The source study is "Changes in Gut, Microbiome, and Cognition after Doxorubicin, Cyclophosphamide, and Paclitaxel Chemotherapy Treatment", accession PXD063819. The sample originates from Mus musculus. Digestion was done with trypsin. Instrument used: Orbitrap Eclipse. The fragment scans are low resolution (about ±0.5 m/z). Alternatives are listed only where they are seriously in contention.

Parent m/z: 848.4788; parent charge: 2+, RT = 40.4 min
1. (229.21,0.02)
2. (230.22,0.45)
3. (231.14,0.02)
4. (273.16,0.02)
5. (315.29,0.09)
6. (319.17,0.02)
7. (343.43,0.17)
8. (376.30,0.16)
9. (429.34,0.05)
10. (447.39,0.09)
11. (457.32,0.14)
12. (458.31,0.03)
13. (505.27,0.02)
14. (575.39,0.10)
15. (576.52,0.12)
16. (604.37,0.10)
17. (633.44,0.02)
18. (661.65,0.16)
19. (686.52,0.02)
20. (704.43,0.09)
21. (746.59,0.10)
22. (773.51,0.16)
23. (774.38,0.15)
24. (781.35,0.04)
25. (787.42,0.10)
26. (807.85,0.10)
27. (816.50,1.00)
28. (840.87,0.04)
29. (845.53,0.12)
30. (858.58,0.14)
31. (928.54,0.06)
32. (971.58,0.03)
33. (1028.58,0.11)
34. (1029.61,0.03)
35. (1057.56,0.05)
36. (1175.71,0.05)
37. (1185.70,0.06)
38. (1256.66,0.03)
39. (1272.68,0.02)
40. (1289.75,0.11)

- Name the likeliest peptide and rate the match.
  [TMT6plex]-LNFGLAM[Oxidation]EQAK[TMT6plex] - 0.99

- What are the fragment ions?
  343.43 b_1 | 376.30 y_1 | 457.32 b_2 | 576.52 a_3 | 845.53 b_6 | 604.37 b_3 | 746.59 a_5 | 575.39 y_3 | 315.29 a_1 | 447.39 y_2 | 704.43 y_4 | 458.31 b_2 13C | 633.44 a_4 | 686.52 y_4-18

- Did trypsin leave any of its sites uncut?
  Missed cleavages: none.

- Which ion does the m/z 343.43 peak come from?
  m/z 343.43 is identified as b_1, representing the first residue (L), charge 1+.